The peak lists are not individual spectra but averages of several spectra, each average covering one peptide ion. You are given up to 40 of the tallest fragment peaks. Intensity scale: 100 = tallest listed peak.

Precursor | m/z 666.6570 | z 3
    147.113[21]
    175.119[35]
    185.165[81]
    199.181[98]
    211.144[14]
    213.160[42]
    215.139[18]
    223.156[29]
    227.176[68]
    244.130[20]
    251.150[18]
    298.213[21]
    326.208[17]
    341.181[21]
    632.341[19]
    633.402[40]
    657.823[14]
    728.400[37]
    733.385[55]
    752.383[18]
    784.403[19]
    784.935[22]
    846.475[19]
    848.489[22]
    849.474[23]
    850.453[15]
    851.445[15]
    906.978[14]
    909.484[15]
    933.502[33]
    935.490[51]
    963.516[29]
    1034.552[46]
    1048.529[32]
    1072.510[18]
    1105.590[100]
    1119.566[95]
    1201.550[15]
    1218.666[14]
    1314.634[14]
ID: INDNQVIEGAESRYFDK
P(correct): 90%
Alternative assignments: n/a
Mods: none
Elemental formula: C86H132N24O31
Monoisotopic mass: 1996.9490 Da
Source protein: 2,3,4,5-tetrahydropyridine-2,6-dicarboxylate N-succinyltransferase (dapD, P0A9D8)
Taxon: Escherichia coli
Order not shown by the fragments: I1-V6, G9-D16
Peak assignments:
    147.113[21] = y1
    175.119[35] = ?
    185.165[81] = ?
    199.181[98] = ?
    211.144[14] = ?
    213.160[42] = ?
    215.139[18] = ?
    223.156[29] = ?
    227.176[68] = ?
    244.130[20] = y2-H2O
    251.150[18] = ?
    298.213[21] = ?
    326.208[17] = ?
    341.181[21] = ?
    632.341[19] = ?
    633.402[40] = ?
    657.823[14] = y11++
    728.400[37] = ?
    733.385[55] = ?
    752.383[18] = ?
    784.403[19] = ?
    784.935[22] = ?
    846.475[19] = ?
    848.489[22] = ?
    849.474[23] = ?
    850.453[15] = ?
    851.445[15] = ?
    906.978[14] = ?
    909.484[15] = ?
    933.502[33] = ?
    935.490[51] = ?
    963.516[29] = ?
    1034.552[46] = ?
    1048.529[32] = ?
    1072.510[18] = y9
    1105.590[100] = ?
    1119.566[95] = ?
    1201.550[15] = y10
    1218.666[14] = ?
    1314.634[14] = y11

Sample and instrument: Origin (species): Escherichia coli. These are HCD spectra.